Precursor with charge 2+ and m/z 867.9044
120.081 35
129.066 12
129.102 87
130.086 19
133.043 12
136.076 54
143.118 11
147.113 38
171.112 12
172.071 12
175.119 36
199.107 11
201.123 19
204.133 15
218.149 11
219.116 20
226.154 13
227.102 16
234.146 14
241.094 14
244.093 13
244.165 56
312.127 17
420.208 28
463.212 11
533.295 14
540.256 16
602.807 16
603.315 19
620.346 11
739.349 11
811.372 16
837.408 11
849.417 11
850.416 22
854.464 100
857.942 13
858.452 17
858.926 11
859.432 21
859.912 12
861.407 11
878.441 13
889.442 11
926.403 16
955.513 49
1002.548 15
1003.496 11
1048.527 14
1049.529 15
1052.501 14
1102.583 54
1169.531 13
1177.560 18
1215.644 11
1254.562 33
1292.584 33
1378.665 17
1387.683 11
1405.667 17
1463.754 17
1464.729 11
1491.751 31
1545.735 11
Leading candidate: GNSALDEDDATLLSEGK
Reliability: 99%
PTMs: none
Chemical formula: C70H115N19O32
Calculated mass: 1733.7956 Da
Precursor error: -0.8 ppm
Bonds covered: 8 of 16
Protein match: Fibronectin type-III domain-containing protein (PMEA_00002138, A0AAU9W8P1)
Neutral mass: 1733.794 Da
Annotation:
129.102	y1-H2O
147.113	y1
1292.584	y12
420.208	y4
130.086	y1-NH3
1177.560	y11
312.127	b4-H2O
1405.667	y13
204.133	y2
241.094	b3-H2O
533.295	y5
172.071	b2
1545.735	y15-H2O

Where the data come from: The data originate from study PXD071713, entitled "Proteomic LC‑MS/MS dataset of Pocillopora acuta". Sample: Pocillopora acuta. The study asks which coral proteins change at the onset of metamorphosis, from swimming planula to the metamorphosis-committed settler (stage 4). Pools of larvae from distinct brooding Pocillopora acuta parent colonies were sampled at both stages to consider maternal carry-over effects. Sample conditions: material: whole larvae (pool of 10); time: stage 4 settler. Proteins were proteolysed with trypsin. Instrument: Q Exactive HF, HCD.